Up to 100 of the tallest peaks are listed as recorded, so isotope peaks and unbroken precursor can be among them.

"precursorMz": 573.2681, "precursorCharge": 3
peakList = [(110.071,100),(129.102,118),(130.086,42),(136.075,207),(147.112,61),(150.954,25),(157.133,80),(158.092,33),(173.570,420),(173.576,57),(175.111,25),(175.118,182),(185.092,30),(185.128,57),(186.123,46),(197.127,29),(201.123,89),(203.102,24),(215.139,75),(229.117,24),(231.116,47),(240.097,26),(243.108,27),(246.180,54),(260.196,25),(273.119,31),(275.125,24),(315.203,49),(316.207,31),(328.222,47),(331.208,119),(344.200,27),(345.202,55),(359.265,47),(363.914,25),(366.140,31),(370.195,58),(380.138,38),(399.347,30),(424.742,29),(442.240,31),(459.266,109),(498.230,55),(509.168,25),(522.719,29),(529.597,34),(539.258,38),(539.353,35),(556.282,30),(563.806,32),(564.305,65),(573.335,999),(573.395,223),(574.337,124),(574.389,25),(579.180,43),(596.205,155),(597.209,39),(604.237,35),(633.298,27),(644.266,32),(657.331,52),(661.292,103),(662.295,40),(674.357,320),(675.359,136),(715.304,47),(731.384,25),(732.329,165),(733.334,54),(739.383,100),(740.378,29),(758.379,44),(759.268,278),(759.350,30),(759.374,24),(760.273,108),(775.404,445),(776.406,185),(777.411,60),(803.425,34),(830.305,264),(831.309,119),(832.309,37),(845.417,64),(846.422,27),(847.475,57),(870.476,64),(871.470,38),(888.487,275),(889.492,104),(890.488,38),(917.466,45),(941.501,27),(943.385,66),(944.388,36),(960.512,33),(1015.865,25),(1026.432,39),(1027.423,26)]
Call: KGS[+79.9663]ENYALTTNQGVR
Est. probability: 0.99
Mods: phosphorylation on S3 | Elemental formula: C68H113N22O28P | Calculated monoisotopic mass: 1716.7832 Da | Matched intensity: 56% | Backbone bonds with an ion: 9 of 14 | Precursor neutral mass: 1716.782 Da | Residues the ladder does not order: K1-G2, S3-N5, T10-N11, G13-V14
Annotated peaks:
* 136.08 = immonium Y
* 157.13 = internal AL-CO
* 158.09 = y1-NH3
* 175.11 = internal TT-CO
* 175.12 = y1
* 185.09 = internal TT-H2O
* 185.13 = internal AL
* 186.12 = b2
* 197.13 = internal LT-H2O
* 203.10 = internal TT
* 215.14 = internal LT
* 243.11 = internal NQ
* 331.21 = y3
* 380.14 = b6^2
* 442.24 = y4-NH3
* 459.27 = y4
* 498.23 = b5-H3PO4
* 522.72 = b9^2
* 556.28 = y5-NH3
* 579.18 = b5-NH3
* 596.21 = b5
* 597.21 = b5 M+1
* 657.33 = y6-NH3
* 661.29 = b6-H3PO4
* 662.30 = b6-H3PO4 M+1
* 674.36 = y6
* 675.36 = y6 M+1
* 732.33 = b7-H3PO4
* 733.33 = b7-H3PO4 M+1
* 758.38 = y7-NH3
* 759.27 = b6
* 759.37 = y7-NH3 M+1
* 760.27 = b6 M+1
* 775.40 = y7
* 776.41 = y7 M+1
* 777.41 = y7 M+2
* 830.31 = b7
* 831.31 = b7 M+1
* 832.31 = b7 M+2
* 845.42 = b8-H3PO4
* 846.42 = b8-H3PO4 M+1
* 870.48 = y8-H2O
* 871.47 = y8-H2O M+1
* 888.49 = y8
* 889.49 = y8 M+1
* 890.49 = y8 M+2
* 943.39 = b8
* 944.39 = b8 M+1
* 1026.43 = b9-H2O
* 1027.42 = b9-H2O M+1

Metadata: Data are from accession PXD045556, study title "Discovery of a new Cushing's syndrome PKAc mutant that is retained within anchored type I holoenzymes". Organisms in this study: Escherichia coli and Homo sapiens. Conditions of this sample: material: purified recombinant PKA catalytic subunit; genotype: PKAc W196G; method: nano-LC C18, Orbitrap Fusion, HCD DDA.